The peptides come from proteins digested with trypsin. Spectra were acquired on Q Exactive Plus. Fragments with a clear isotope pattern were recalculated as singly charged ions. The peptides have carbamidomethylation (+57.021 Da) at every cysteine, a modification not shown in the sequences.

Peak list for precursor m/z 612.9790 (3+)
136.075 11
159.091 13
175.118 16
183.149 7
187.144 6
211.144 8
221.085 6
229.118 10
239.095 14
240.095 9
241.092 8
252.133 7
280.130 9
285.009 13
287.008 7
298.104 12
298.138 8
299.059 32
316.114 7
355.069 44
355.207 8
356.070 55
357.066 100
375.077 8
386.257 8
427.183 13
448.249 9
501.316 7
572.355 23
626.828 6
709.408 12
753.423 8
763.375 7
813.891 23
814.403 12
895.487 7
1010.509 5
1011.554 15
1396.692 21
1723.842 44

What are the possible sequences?
1) LPTEGSLEDWHAAALAR | firm

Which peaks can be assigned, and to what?
1723.842 → y16
813.891 → y15^2+
572.355 → y6
1396.692 → y13
175.118 → y1
159.091 → imm. W
709.408 → y7
448.249 → y8^2+
211.144 → b2
355.207 → y7^2+
501.316 → y5
183.149 → a2
763.375 → y14^2+
895.487 → y8
626.828 → y11^2+
1010.509 → y9